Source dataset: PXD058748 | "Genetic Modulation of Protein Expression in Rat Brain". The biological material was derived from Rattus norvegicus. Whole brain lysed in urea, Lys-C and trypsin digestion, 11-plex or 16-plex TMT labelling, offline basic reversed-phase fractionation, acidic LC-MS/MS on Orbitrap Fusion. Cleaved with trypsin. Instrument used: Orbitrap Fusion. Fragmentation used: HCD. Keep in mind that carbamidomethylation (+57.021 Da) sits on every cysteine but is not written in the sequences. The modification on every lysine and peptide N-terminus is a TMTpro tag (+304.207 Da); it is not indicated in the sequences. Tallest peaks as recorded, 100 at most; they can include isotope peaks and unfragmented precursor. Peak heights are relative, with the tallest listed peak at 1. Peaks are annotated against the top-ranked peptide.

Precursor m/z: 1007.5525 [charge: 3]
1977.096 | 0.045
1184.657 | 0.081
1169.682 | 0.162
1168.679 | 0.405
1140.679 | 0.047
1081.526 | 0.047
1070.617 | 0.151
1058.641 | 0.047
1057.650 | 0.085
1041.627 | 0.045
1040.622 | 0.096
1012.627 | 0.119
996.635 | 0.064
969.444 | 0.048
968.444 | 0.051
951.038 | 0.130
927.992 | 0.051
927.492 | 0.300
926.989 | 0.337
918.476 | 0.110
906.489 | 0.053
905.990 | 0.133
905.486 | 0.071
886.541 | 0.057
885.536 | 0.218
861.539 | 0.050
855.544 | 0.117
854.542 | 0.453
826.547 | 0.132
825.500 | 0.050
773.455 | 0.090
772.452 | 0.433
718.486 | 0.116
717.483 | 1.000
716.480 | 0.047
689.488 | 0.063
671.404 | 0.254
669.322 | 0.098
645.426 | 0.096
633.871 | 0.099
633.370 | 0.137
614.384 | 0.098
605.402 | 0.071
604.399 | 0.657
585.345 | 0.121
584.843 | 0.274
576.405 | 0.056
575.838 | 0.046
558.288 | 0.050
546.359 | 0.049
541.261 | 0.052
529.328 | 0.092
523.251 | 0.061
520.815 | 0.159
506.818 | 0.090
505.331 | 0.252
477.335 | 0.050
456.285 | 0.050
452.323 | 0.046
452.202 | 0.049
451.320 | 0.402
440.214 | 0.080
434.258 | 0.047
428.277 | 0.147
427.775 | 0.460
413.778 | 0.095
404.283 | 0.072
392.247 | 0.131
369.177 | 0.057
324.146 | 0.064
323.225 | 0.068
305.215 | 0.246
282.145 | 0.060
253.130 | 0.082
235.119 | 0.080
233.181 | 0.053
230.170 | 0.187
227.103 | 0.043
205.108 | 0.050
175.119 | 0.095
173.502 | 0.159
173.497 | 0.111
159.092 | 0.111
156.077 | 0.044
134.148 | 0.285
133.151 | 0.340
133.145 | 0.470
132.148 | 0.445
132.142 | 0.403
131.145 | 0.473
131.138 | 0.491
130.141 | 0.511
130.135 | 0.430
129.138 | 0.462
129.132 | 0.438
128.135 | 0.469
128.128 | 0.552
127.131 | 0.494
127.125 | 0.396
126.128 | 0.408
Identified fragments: 451.32 y1 | 614.38 y2 | 671.40 y3 | 772.45 y4 | 885.54 y5 | 1070.62 y7 | 1184.66 y8 | 926.99 y15++ | 392.25 b1 | 505.33 b2 | 604.40 b3 | 717.48 b4 | 854.54 b5 | 427.78 b5++ | 1040.62 b6 | 520.82 b6++ | 1168.68 b7 | 584.84 b7++ | 633.37 b8++ | 918.48 y15-NH3++ | 575.84 b7-H2O++ | 477.34 a2 | 576.41 a3 | 689.49 a4 | 826.55 a5 | 1012.63 a6 | 1140.68 a7 | 282.15 int PPS | 324.15 int HW | 369.18 int PPSS | 440.21 int PPSSA | 452.20 int HWQ | 541.26 int PPSSAT | 159.09 Imm-W | 305.22 whole tag | 126.13 tag reporter | 127.13 tag reporter | 127.13 tag reporter | 128.13 tag reporter | 128.14 tag reporter | 129.13 tag reporter | 129.14 tag reporter | 130.14 tag reporter | 130.14 tag reporter | 131.14 tag reporter | 131.15 tag reporter | 132.14 tag reporter | 132.15 tag reporter | 133.15 tag reporter | 133.15 tag reporter | 134.15 tag reporter | 428.28 b5++ isotope | 452.32 y1 isotope | 585.35 b7++ isotope | 605.40 b3 isotope | 633.87 b8++ isotope | 718.49 b4 isotope | 773.46 y4 isotope | 855.54 b5 isotope | 886.54 y5 isotope | 927.49 y15++ isotope | 927.99 y15++ 2nd isotope | 1041.63 b6 isotope | 1169.68 b7 isotope
First choice: SIVIHWQPPSSATQNGQITGYK
Probability: 0.99
Calculated mass: 3019.6376 Da | Error: -0.7 ppm | Intensity explained: 85% | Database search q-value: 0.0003